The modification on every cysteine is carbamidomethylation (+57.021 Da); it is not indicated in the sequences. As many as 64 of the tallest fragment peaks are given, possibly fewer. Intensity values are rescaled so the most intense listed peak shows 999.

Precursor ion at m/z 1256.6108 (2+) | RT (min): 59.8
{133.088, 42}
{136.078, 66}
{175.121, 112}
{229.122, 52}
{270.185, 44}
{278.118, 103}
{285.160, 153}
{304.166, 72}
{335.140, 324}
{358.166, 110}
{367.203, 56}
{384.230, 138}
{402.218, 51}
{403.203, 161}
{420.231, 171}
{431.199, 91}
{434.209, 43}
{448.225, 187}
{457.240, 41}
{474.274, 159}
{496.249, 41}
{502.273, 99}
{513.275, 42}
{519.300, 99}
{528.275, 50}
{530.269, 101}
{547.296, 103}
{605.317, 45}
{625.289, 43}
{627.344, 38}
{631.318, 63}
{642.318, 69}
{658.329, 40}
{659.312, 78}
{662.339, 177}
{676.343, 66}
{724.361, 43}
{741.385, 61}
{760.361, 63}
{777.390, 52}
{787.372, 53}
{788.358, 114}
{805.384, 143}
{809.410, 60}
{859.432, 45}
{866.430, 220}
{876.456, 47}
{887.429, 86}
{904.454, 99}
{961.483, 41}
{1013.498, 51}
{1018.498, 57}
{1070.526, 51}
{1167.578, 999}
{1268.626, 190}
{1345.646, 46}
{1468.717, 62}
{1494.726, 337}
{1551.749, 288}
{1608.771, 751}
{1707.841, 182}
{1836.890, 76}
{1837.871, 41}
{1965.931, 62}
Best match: YNGLVEEVGGPETPGFGFGMGLER
Confidence: very strong
Close rivals: none in contention
Modifications: none | Theoretical neutral mass: 2511.1740 Da | Share of listed intensity explained: 88% | Protein: Histidine--tRNA ligase (hisS, A0AAW8RCM8) | Neutral mass: 2511.207 Da
Identified fragments:
imm. Y 136.078
y1 175.121
internal VE 229.122
internal GLV 270.185
b2 278.118
internal NGL 285.160
y2 304.166
b3 335.140
internal VEE 358.166
internal NGLV 384.230
internal TPGF 403.203
a4 420.231
b4-NH3 431.199
b4 448.225
internal VEEV 457.240
y4 474.274
a5 519.300
b5-NH3 530.269
b5 547.296
y5 605.317
b6-H2O 658.329
b6-NH3 659.312
y6 662.339
b6 676.343
a7 777.390
b7-H2O 787.372
b7-NH3 788.358
b7 805.384
y7 809.410
y8 866.430
a8 876.456
b8-NH3 887.429
b8 904.454
b9 961.483
y9 1013.498
b10 1018.498
y10 1070.526
y11 1167.578
y12 1268.626
b13 1345.646
y14 1494.726
y15 1551.749
y16 1608.771
y17 1707.841
y18 1836.890
y19 1965.931

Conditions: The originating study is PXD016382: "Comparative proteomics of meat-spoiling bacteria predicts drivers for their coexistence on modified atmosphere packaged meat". Sample details: material: bacterial cells; medium: meat simulation medium; time: exponential growth phase. Digestion of the proteins employed trypsin. The spectra come from Q Exactive HF-X, and fragmentation was by HCD.